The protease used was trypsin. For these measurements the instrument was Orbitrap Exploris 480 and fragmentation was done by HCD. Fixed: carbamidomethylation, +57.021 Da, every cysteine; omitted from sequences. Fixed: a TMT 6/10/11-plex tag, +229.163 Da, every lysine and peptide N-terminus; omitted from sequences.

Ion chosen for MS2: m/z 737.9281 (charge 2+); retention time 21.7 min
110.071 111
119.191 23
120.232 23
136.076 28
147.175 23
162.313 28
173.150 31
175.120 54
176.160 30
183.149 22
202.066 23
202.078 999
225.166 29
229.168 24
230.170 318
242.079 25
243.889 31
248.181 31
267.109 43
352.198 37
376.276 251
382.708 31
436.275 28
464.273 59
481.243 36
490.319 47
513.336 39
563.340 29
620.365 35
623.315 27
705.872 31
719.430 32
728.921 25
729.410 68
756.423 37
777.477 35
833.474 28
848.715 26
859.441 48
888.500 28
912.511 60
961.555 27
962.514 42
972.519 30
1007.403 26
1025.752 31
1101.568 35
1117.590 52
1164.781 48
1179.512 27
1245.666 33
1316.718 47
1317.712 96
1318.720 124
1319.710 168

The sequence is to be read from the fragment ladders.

The neutral mass is 1473.842 Da for the 2+ precursor at m/z 737.9281.

y ions, from the C-terminus, starting at water plus a proton (19.018):
y1 376.276: +357.258 = K(+229.16)
y2 513.336: +137.060 = H
y4 756.423: +243.087 = a gap that fits D + Q, or E + N, or G + W (order open)
y(n) 912.511: +156.088 = a gap that fits R, or G + V (order open)
The whole peptide (MH+) lies 562.34 above the last y ion, matching a gap that this step does not resolve

b series, read from the N-terminus, starting from a proton (1.007):
b2 464.273: +463.266 = a gap that fits A + Y, or F + S, or H + P, after taking off the terminal +229.16 (order open)
b3 563.340: +99.067 = V
b4 620.365: +57.025 = G
b5 719.430: +99.065 = V
b6 833.474: +114.044 = N
b7 962.514: +129.040 = E
Subtract the last b ion from the whole peptide (MH+, less water): 494.32 = a gap that fits H + K(+229.16) (order open)

Together the steps give [463.266]VGVNEHK, with each open stretch written as its mass.

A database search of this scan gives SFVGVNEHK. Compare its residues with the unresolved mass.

463.266: (tmt)-SF, 463.263 by calculation
Total: 1473.835 Da calculated, 1473.842 Da from the precursor.

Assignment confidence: 90%
Peaks accounted for:
* 110.071 = H immonium
* 230.170 = cleaved tag
* 376.276 = y1
* 436.275 = a2
* 464.273 = b2
* 513.336 = y2
* 563.340 = b3
* 620.365 = b4
* 719.430 = b5
* 728.921 = parent-H2O(2+)
* 729.410 = parent-NH3(2+)
* 756.423 = y4
* 833.474 = b6
* 912.511 = y6
* 962.514 = b7